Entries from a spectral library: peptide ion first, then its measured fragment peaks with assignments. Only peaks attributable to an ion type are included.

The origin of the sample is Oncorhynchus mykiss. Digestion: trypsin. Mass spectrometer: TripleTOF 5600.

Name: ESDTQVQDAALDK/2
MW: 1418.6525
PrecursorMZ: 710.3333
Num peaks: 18
217.079 314 b2
244.133 153 y2-18
258.108 306 internal DAA
262.142 229 y2
375.223 382 y3
415.144 696 b4-18
517.305 306 y5
561.224 382 b5
632.329 390 y6
642.274 268 b6-18
742.357 153 y7-18
743.354 306 y7-17
760.375 999 y7
859.440 777 y8
970.480 383 y9-17
987.495 459 y9
1088.547 620 y10
1203.554 229 y11
Posterior probability: 99%

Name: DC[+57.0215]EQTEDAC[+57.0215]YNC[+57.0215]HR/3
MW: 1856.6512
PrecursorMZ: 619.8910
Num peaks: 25
248.071 190 a2
276.063 622 b2
312.176 150 y2
405.109 133 b3
438.146 199 internal C[+57.0215]YN
455.189 209 y3-17
472.207 381 y3
548.201 169 y8^2
569.216 127 y4-17
586.255 865 y4
612.733 190 y9^2
663.247 586 y10^2
718.278 191 y11-18^2
718.768 344 y11-17^2
727.288 235 y11^2
749.319 869 y5
791.804 711 y12^2
909.346 999 y6
963.338 65 y7-17
980.381 896 y7
1078.386 170 y8-17
1095.419 694 y8
1224.446 363 y9
1325.486 214 y10
1564.596 446 y12-18
Posterior probability: 99%

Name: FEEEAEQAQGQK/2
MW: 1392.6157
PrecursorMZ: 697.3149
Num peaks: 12
249.124 999 a2
277.116 688 b2
332.193 454 y3
406.164 189 b3
460.249 273 y4
531.286 463 y5
642.330 195 y6-17
659.358 191 y6
788.378 489 y7
988.470 456 y9
1099.504 172 y10-18
1117.508 807 y10
Posterior probability: 99%